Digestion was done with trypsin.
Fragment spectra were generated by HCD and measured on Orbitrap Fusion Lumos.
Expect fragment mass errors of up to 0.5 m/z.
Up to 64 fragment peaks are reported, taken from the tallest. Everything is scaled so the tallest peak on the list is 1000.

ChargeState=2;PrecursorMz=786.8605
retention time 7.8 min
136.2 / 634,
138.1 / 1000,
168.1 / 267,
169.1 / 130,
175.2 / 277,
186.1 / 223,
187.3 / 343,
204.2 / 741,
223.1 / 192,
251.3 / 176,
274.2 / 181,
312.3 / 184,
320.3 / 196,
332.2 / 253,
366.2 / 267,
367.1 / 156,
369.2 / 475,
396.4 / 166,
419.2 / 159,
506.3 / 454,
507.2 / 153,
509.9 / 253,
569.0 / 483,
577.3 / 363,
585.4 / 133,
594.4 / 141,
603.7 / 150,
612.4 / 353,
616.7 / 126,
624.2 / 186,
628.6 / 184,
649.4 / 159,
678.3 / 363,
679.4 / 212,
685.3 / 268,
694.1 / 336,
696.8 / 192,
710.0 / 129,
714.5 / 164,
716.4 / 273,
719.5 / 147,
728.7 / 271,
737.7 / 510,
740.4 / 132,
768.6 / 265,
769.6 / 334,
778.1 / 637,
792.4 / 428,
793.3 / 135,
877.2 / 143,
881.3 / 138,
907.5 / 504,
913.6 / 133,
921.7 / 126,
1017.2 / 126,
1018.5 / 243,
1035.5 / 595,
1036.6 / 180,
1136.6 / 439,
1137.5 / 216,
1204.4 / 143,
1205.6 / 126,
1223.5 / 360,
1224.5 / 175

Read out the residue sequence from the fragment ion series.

The precursor is at m/z 786.8605, its charge is 2+, and its neutral mass is 1571.706 Da.

y series, C-terminal residue first, counted from water plus a proton (19.018):
y1 175.2: +156.2 = R
y2 312.3: +137.1 = H
y3 369.2: +56.9 = G
y4 506.3: +137.1 = H
y5 577.3: +71.0 = A
y6 678.3: +101.0 = T
y7 792.4: +114.1 = N
y8 907.5: +115.1 = D
y9 1035.5: +128.0 = K/Q
y10 1136.6: +101.1 = T
y11 1223.5: +86.9 = S
Delta (MH+ - last y): 349.2 = possibly W + Y

Here is the b series, read from the N-terminus and starting from a proton (1.007):
b 187.3: +186.3 = possibly W, or A + D, or E + G, or S + V
b 1204.4: +1017.1 = an open gap
Beyond the last b ion, up to the whole peptide (MH+, less water): 350.3 = an open gap

Given the precursor mass, the b ion at 187.3 and the y ion at 1223.5 break bonds that are 162.9 apart: Y

Reading, N- to C-terminus: (186.3 Da)YST(K/Q)DNTAHGHR (unresolved stretches are given as masses).

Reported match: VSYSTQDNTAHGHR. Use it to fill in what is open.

186.3: VS, 186.100 by calculation
Total: 1571.708 Da calculated, 1571.706 Da from the precursor.

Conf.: 99%
Ion assignments: prec-H2O^2 (778.1) | Imm-Y (136.2) | y9 (1035.5) | y13^2 (737.7) | y8 (907.5) | y10^2 (569.0) | y3 (369.2) | y4 (506.3) | y10 (1136.6) | y7 (792.4) | y5 (577.3) | y6 (678.3) | y11 (1223.5) | y11^2 (612.4) | b2 (187.3) | y12^2 (694.1) | y1 (175.2) | b3-H2O (332.2) | y9-NH3 (1018.5) | y10+i (1137.5) | y6+i (679.4) | y2 (312.3) | y9+i (1036.6) | y11+i (1224.5) | b4-H2O (419.2) | b6-NH3 (649.4) | y4+i (507.2) | b11 (1204.4) | y7+i (793.3)